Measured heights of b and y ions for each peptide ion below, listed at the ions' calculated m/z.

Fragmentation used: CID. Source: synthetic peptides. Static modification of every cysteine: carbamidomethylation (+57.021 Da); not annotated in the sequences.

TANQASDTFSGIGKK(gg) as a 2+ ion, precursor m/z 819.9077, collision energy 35
261.156	27	y(1)+
287.135	2	b(3)+
389.251	16	y(2)+
415.194	9	b(4)+
425.743	1	y(7)++
446.272	100	y(3)+
486.231	21	b(5)+
559.356	20	y(4)+
573.263	4	b(6)+
577.296	2	y(10)++
612.815	2	y(11)++
616.378	53	y(5)+
676.844	13	y(12)++
688.290	22	b(7)+
689.833	4	b(14)++
703.410	75	y(6)+
733.865	85	y(13)++
769.384	8	y(14)++
789.337	15	b(8)+
850.478	35	y(7)+
936.406	12	b(9)+
951.526	61	y(8)+
1023.438	10	b(10)+
1066.553	32	y(9)+
1080.459	7	b(11)+
1153.585	88	y(10)+
1193.543	35	b(12)+
1224.622	52	y(11)+
1250.565	5	b(13)+
1352.680	7	y(12)+
1378.660	15	b(14)+
1466.723	2	y(13)+

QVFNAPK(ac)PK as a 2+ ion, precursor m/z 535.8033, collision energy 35
228.134	14	b(2)+
244.166	44	y(2)+
348.706	3	y(6)++
375.203	6	b(3)+
414.271	8	y(3)+
422.240	31	y(7)++
471.774	21	y(8)++
489.246	4	b(4)+
511.324	100	y(4)+
560.283	7	b(5)+
582.361	29	y(5)+
657.336	2	b(6)+
696.404	22	y(6)+
827.441	10	b(7)+
843.472	61	y(7)+
924.494	6	b(8)+
942.541	5	y(8)+

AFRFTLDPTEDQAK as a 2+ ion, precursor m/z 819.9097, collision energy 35
346.208	3	y(3)+
375.214	2	b(3)+
426.224	1	b(7)++
461.235	6	y(4)+
474.751	1	b(8)++
522.282	2	b(4)+
525.274	1	b(9)++
590.278	3	y(5)+
632.806	6	y(11)++
647.309	3	b(11)++
691.326	7	y(6)+
710.857	4	y(12)++
711.338	6	b(12)++
736.414	7	b(6)+
746.857	10	b(13)++
784.391	4	y(13)++
788.378	100	y(7)+
851.441	77	b(7)+
903.405	7	y(8)+
948.494	3	b(8)+
1016.490	2	y(9)+
1049.542	4	b(9)+
1117.537	2	y(10)+
1178.584	5	b(10)+
1264.606	3	y(11)+
1293.611	12	b(11)+
1421.670	3	b(12)+
1492.707	4	b(13)+

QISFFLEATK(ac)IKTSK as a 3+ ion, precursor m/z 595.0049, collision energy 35
242.150	3	b(2)+
335.193	5	y(3)+
373.742	2	y(6)++
424.266	4	y(7)++
459.785	23	y(8)++
463.287	3	y(4)+
524.306	23	y(9)++
576.372	9	y(5)+
580.848	28	y(10)++
654.382	100	y(11)++
727.916	22	y(12)++
746.477	2	y(6)+
771.432	78	y(13)++
775.435	3	b(13)++
818.951	3	b(14)++
827.974	3	y(14)++
847.525	5	y(7)+
918.562	2	y(8)+

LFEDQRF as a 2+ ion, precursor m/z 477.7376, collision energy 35
166.086	3	y(1)+
261.160	35	b(2)+
322.187	3	y(2)+
347.661	2	y(5)++
390.202	7	b(3)+
395.198	8	b(6)++
421.196	17	y(6)++
450.246	16	y(3)+
505.229	7	b(4)+
565.273	21	y(4)+
633.288	1	b(5)+
694.315	100	y(5)+
789.389	4	b(6)+
841.384	8	y(6)+